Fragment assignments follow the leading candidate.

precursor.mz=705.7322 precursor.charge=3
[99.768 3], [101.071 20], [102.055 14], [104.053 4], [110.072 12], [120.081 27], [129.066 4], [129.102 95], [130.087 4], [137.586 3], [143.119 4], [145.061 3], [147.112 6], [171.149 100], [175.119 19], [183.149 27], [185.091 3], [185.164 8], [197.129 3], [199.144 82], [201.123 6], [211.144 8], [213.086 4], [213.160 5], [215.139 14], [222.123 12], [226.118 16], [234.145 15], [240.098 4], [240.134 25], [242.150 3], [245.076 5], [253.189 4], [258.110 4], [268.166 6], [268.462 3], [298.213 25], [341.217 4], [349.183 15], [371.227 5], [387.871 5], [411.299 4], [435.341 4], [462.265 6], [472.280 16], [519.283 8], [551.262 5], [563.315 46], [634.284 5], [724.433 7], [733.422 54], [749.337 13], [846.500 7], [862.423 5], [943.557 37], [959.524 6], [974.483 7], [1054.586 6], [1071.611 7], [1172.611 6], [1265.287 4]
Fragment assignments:
175.119 y1+ +R
349.183 y3+ +SS
462.265 y4+ +I
563.315 y5+ +T
733.422 y7+ +GI
846.500 y8+ +L
943.557 y9+ +P
472.280 y9++
1071.611 y10+ +Q
199.144 b2+ +VV
298.213 b3+ +V
411.299 b4+ +L
1172.611 b10+
1054.586 y10-NH3+
171.149 a2+
183.149 int(PL-CO)
185.164 int(VL-CO)
197.129 int(IT-H2O)
201.123 int(IS)
211.144 int(PL)
213.160 int(VL)
215.139 int(IT)
226.118 int(QP)
242.150 int(LQ)
268.166 int(PLG)
341.217 int(VLQ)
101.071 imm(Q)
120.081 imm(F)
Sequence: VVVLQKFDDQPLGITISSR
Assignment confidence: firm
Formula: C95H159N25O29
Calculated monoisotopic mass: 2114.1736 Da
Matched intensity: 65%
Backbone bonds with an ion: 11 of 18
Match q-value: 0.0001
Source protein: MAGUK p55 subfamily member 2 (TRIADDRAFT_63748, B3RRY4)
Position in protein: 154-172
Neutral mass: 2114.175 Da

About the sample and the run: Origin (species): Trichoplax sp. H2. Conditions of this sample: material: whole animals. The digesting enzyme was trypsin. MS instrument: Q Exactive | fragmentation: HCD.